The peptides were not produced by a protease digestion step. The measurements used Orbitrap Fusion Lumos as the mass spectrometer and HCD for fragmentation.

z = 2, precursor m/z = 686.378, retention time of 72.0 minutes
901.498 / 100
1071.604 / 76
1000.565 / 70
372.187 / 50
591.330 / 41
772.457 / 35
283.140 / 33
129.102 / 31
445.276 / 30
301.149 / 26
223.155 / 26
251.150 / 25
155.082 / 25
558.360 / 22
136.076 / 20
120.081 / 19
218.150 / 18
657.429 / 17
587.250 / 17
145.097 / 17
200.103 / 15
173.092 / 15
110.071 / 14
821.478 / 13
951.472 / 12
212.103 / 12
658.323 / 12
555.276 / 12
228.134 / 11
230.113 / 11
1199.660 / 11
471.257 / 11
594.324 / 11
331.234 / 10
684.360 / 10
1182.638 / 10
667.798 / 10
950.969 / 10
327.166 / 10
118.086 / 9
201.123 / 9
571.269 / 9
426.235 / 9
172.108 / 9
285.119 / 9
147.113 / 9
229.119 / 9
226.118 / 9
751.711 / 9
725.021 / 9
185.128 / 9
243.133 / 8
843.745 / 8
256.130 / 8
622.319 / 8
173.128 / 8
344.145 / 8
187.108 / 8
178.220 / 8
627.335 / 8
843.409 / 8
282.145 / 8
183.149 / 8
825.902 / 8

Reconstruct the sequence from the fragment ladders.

The precursor at m/z 686.378 with charge 2+ has a neutral mass of 1370.741 Da.

y-ion series, C-terminus onward, starting at 19.018 (water plus a proton):
y1 147.113: +128.095 = K
y2 218.150: +71.037 = A
y3 331.234: +113.084 = L/I
y4 445.276: +114.042 = N
y5 558.360: +113.084 = L/I
y6 657.429: +99.069 = V
y7 772.457: +115.028 = D
y8 901.498: +129.041 = E
y9 1000.565: +99.067 = V
y10 1071.604: +71.039 = A
y11 1199.660: +128.056 = Q
Subtract the last y ion from the whole peptide (MH+): 172.09 = possibly A + T (order not shown)

b series from the N-terminal end, starting value H+ (1.007):
b2 173.092: +172.085 = possibly A + T (order not shown)
b3 301.149: +128.057 = Q
b4 372.187: +71.038 = A
b5 471.257: +99.070 = V

That gives <172.085>QAVEDVLNLAK; these steps do not settle the rest. Leu and Ile weigh the same, so both are written L.

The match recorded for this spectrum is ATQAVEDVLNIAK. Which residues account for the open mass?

AT accounts for the 172.085 gap (calc. 172.085).
Whole peptide: calculated 1370.741 Da, measured 1370.741.

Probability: 99%
Fragment assignments: 901.498 -> y8; 1071.604 -> y10; 1000.565 -> y9; 372.187 -> b4; 591.330 -> y11-18^2+; 772.457 -> y7; 283.140 -> b3-18; 129.102 -> y1-18; 445.276 -> y4; 301.149 -> b3; 155.082 -> b2-18; 558.360 -> y5; 218.150 -> y2; 657.429 -> y6; 145.097 -> a2; 200.103 -> internal QA; 173.092 -> b2; 212.103 -> internal TQ-18; 228.134 -> internal LN; 230.113 -> internal TQ; 1199.660 -> y11; 471.257 -> b5; 331.234 -> y3; 1182.638 -> y11-17; 201.123 -> y2-17; 172.108 -> internal QA-28; 147.113 -> y1; 229.119 -> internal VE; 185.128 -> internal IA; 344.145 -> internal VED